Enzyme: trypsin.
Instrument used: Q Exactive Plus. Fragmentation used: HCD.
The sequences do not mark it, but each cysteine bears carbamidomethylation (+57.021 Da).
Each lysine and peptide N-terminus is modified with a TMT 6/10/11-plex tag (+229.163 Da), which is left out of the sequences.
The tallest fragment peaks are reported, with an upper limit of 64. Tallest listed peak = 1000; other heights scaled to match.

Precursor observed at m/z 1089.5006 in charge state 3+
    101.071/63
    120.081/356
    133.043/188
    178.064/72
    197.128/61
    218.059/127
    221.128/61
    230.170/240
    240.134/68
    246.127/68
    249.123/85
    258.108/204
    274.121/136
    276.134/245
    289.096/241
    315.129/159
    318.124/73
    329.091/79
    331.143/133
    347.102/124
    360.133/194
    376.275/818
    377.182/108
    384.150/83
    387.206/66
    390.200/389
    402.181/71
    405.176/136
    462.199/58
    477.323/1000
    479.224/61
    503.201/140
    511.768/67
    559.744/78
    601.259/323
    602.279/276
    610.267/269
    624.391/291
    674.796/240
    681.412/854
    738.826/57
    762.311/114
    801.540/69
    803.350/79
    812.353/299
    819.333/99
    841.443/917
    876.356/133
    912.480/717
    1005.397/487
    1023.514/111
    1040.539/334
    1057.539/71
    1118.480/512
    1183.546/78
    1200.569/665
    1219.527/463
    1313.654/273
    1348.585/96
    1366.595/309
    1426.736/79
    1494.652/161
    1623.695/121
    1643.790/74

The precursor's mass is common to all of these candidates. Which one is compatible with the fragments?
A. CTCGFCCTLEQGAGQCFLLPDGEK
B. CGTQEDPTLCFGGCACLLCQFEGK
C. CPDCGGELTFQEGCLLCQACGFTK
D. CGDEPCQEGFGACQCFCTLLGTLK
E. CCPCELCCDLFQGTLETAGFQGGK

Candidate C.

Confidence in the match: almost certain
Explained peaks:
* 376.275 = y1
* 477.323 = y2
* 624.391 = y3
* 681.412 = y4
* 841.443 = y5
* 912.480 = y6
* 1040.539 = y7
* 1200.569 = y8
* 1313.654 = y9
* 1426.736 = y10
* 1643.790 = y12
* 390.200 = b1
* 602.279 = b3
* 762.311 = b4
* 819.333 = b5
* 876.356 = b6
* 1005.397 = b7
* 1118.480 = b8
* 1219.527 = b9
* 1366.595 = b10
* 1494.652 = b11
* 1623.695 = b12
* 1023.514 = y7-NH3
* 511.768 = y7-H2O(2+)
* 1183.546 = y8-NH3
* 1348.585 = b10-H2O
* 218.059 = CG internal
* 221.128 = TF-CO internal
* 246.127 = CL-CO internal
* 249.123 = TF internal
* 258.108 = QE internal
* 274.121 = CL internal
* 276.134 = FQ internal
* 289.096 = CQ internal
* 315.129 = QEG internal
* 329.091 = EGC-H2O internal
* 331.143 = GCL internal
* 347.102 = EGC internal
* 360.133 = CQA internal
* 377.182 = TFQ internal
* 387.206 = CLL internal
* 402.181 = LCQ internal
* 405.176 = FQE internal
* 462.199 = FQEG internal
* 101.071 = imm(Q)
* 120.081 = imm(F)
* 133.043 = imm(C(cam))
* 230.170 = cleaved tag